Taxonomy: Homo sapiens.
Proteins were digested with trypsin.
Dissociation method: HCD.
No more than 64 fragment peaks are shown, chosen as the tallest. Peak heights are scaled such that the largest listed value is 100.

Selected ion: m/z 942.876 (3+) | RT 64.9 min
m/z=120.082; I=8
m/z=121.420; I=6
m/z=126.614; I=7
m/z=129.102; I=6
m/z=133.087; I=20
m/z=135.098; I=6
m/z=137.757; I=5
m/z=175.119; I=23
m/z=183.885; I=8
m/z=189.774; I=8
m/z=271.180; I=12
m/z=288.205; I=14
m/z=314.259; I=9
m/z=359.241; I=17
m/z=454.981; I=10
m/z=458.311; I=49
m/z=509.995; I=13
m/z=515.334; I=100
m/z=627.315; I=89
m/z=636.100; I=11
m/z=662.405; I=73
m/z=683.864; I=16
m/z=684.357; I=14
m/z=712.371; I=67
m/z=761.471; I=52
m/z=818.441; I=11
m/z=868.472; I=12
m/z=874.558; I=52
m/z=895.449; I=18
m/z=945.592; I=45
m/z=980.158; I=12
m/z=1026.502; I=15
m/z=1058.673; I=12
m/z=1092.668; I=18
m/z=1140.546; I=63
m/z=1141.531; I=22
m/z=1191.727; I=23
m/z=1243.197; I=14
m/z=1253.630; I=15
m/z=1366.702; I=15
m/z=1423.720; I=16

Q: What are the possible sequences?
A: {"VPVGQEVEGMNILGLVVFAIVFGVALR": "confident, 98%"}

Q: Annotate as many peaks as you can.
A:
mz,ion
120.082,immonium F
175.119,y1
271.180,y2-NH3
288.205,y2
359.241,y3
458.311,y4
515.334,y5
662.405,y6
761.471,y7
874.558,y8
895.449,b9
945.592,y9
1026.502,b10
1092.668,y10
1140.546,b11
1191.727,y11
1253.630,b12
1366.702,b13
1423.720,b14